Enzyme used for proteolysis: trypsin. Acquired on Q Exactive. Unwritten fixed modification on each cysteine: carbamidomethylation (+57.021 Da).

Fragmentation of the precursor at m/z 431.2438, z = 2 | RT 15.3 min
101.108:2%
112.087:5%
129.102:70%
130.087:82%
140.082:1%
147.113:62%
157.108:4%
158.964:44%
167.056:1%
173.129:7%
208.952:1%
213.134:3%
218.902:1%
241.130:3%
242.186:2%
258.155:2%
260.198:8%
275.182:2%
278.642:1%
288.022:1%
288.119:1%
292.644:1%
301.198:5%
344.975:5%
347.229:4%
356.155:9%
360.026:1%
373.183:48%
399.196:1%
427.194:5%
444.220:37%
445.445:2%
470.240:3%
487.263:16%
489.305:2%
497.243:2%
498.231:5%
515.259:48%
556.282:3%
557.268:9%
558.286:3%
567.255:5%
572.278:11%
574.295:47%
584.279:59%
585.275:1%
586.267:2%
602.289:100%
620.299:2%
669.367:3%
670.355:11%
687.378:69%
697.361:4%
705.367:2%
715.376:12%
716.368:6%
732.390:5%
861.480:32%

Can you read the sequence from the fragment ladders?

The precursor ion (m/z 431.2438, charge 2+) has a neutral mass of 860.473 Da.

y series | from C-terminus | start H2O + H+ (19.018):
y1 147.113: +128.095 = K
y2 260.198: +113.085 = L/I
y3 347.229: +87.031 = S
y5 489.305: +142.076 = tentatively A + A
y7 705.367: +216.062 = perhaps D + T, or E + S (order unknown)
Remaining mass between the last y ion and MH+: 156.11 = R

b ladder, starting at 1.007 for a proton, read from the N-terminus:
b2 258.155: +257.148 = perhaps E + K, or R + T (order unknown)
b3 373.183: +115.028 = D
b4 444.220: +71.037 = A
b5 515.259: +71.039 = A
b6 602.289: +87.030 = S
b7 715.376: +113.087 = L/I
From the final b ion to the full peptide (MH+, water subtracted): 128.09 = K

b 258.155 plus y 705.367 differs from the neutral mass plus two protons by 101.03 = T

The assignment is RTDAASLK, and calculation gives its mass as 860.472 Da. The masses do not tell L from I, so that choice is not read from the ladders.

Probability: 99%
Labelled peaks:
immonium K	101.108
immonium R-17	112.087
y1-18	129.102
y1-17	130.087
y1	147.113
b2-17	241.130
y2-18	242.186
b2	258.155
y2	260.198
int(TDA)	288.119
b6-18^2	292.644
y3	347.229
b3-17	356.155
b3	373.183
b4-17	427.194
b4	444.220
a5	487.263
y5	489.305
b5-18	497.243
b5-17	498.231
b5	515.259
a6	574.295
b6-18	584.279
b6	602.289
y7-18	687.378
b7-18	697.361
y7	705.367
b7	715.376
p	861.480